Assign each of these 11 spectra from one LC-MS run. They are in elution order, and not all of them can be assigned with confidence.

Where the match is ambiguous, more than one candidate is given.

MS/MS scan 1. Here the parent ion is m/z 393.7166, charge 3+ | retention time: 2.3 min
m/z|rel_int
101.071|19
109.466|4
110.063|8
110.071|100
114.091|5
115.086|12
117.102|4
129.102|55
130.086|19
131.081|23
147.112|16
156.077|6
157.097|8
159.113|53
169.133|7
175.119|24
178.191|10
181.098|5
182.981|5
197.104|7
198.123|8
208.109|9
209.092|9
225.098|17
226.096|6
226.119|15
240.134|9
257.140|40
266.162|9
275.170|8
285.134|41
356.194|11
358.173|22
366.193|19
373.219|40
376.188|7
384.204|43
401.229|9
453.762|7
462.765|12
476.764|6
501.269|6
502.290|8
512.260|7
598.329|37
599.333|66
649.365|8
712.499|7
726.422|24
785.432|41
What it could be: no confident match

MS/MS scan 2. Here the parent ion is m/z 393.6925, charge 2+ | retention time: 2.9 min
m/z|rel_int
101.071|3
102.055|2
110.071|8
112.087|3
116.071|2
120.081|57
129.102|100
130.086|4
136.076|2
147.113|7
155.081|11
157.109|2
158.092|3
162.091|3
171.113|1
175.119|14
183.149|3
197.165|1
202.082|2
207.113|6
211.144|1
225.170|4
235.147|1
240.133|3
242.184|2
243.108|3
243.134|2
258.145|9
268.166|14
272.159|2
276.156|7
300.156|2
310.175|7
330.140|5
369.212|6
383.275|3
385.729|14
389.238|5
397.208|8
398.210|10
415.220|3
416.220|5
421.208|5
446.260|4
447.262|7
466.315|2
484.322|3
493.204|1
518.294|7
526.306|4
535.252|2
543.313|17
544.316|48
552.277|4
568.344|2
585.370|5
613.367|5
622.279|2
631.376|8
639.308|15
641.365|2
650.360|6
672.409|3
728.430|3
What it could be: no peptide assigned

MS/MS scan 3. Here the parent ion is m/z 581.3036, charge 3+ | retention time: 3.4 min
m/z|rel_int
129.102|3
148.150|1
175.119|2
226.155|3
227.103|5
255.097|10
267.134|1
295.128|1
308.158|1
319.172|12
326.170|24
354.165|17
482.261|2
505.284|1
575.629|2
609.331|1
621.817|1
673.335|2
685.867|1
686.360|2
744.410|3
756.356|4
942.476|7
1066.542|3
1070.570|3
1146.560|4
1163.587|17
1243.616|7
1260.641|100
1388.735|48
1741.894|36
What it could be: unknown

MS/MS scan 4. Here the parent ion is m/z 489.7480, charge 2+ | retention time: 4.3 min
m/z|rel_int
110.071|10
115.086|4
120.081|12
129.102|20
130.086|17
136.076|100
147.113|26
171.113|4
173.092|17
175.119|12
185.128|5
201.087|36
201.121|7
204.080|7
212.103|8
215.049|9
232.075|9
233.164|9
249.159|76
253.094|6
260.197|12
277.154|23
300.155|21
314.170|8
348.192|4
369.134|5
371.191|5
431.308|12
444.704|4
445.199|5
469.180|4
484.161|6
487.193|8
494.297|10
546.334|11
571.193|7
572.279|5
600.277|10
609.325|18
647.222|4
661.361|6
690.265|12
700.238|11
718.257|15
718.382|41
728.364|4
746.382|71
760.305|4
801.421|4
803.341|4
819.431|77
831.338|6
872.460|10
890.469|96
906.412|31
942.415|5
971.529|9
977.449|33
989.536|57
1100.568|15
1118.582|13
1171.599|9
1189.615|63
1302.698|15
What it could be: unknown

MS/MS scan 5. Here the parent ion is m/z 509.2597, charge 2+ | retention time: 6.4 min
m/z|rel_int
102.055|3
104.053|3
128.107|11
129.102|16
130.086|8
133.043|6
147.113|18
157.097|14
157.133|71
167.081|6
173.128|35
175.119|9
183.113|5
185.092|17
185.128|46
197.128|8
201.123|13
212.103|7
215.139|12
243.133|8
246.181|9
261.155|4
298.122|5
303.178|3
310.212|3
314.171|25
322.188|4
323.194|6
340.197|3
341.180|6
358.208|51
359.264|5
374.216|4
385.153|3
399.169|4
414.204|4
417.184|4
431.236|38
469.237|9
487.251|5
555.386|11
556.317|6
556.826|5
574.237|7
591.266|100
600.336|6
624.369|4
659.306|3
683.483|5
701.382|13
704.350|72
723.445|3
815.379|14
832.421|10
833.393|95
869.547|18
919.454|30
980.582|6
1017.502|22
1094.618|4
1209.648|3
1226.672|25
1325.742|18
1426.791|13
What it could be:
#1 ALEIC(+57.02)GAQR | 90%
#2 ALEIC(+57.02)QQR | 10%
The fragments do not clearly separate these candidates.
Modifications: carbamidomethylation on C5; Molecular formula: C41H72N14O14S; Precursor mass error: -2.4 ppm; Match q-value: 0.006
Marked peaks, taking the likeliest candidate: 102.06 -> imm. E, 133.04 -> imm. C(cam), 157.13 -> a2, 175.12 -> y1, 185.13 -> b2, 215.14 -> int(LE-CO), 243.13 -> int(LE), 303.18 -> y2, 314.17 -> b3, 374.22 -> y3, 431.24 -> y4, 574.24 -> y5-NH3, 591.27 -> y5, 704.35 -> y6, 815.38 -> y7-H2O, 833.39 -> y7
Another precursor seems to contribute: PSMTLEPNK, 2+, precursor 508.76. Ions: 147.11 -> y1, 185.09 -> b2, 261.16 -> y2, 358.21 -> y3, 487.25 -> y4, 600.34 -> y5, 659.31 -> b6, 701.38 -> y6, 832.42 -> y7, 919.45 -> y8

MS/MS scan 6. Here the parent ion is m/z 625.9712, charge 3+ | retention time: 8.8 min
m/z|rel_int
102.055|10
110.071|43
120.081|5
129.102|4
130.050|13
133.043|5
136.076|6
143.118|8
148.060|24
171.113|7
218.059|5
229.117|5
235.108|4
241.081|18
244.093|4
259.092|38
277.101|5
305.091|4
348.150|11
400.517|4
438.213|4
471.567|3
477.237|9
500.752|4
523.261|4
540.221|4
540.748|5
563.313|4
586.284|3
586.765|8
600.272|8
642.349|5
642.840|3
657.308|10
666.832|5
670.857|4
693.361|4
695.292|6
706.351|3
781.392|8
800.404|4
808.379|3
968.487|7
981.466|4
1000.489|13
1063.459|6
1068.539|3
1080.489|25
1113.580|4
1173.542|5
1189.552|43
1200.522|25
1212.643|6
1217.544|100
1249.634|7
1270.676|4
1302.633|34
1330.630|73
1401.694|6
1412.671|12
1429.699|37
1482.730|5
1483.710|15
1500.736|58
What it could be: none found

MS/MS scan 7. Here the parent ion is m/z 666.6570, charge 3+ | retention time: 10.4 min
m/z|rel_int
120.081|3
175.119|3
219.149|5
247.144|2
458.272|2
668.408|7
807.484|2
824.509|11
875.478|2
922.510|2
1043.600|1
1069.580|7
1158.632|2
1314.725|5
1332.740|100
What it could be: none found

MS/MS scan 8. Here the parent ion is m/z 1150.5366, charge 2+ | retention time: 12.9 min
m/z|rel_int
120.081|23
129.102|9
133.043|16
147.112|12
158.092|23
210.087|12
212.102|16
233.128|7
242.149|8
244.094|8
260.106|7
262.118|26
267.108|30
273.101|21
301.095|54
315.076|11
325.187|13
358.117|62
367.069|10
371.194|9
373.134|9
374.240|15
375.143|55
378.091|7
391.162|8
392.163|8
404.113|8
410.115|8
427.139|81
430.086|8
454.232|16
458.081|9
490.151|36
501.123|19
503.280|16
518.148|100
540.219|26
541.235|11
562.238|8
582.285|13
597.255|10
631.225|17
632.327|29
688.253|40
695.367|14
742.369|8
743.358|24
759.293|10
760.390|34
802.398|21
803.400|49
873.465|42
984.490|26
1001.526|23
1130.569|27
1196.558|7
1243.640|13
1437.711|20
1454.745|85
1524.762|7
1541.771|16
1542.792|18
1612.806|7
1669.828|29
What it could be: unidentified

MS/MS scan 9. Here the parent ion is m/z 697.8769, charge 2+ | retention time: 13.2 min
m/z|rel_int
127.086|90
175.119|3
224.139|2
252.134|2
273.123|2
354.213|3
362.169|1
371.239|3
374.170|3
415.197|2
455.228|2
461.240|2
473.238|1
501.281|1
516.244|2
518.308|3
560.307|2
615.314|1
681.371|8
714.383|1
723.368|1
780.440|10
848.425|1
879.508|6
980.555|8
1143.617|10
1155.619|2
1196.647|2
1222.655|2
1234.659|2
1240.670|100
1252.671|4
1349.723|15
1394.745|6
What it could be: unknown

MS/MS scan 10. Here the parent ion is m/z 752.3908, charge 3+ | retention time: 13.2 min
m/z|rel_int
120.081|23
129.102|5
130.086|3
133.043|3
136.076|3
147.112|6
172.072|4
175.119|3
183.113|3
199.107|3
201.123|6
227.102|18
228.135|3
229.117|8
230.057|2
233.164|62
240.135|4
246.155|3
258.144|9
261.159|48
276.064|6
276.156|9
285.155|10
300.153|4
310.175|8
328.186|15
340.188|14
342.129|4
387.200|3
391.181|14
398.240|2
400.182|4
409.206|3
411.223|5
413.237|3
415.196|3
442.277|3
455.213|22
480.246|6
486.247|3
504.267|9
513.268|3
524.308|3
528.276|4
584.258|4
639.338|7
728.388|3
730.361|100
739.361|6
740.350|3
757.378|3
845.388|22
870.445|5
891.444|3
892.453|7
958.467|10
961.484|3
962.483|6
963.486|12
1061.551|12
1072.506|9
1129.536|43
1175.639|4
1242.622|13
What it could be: not identified

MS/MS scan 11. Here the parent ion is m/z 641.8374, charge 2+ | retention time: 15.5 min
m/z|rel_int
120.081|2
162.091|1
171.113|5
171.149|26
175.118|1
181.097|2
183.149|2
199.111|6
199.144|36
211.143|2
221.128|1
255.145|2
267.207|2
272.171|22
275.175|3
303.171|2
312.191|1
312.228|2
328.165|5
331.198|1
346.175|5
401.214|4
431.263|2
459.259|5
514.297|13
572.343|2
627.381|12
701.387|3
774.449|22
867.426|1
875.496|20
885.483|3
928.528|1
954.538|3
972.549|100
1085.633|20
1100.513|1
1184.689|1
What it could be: no reliable match

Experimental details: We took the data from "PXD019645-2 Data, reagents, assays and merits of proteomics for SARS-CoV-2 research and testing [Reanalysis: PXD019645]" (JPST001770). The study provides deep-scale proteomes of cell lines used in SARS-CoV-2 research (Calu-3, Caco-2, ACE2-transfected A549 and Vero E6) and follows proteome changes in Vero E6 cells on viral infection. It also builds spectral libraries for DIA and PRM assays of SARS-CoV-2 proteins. Peptides were generated by digestion with trypsin. Mass spectrometer: Orbitrap Fusion Lumos.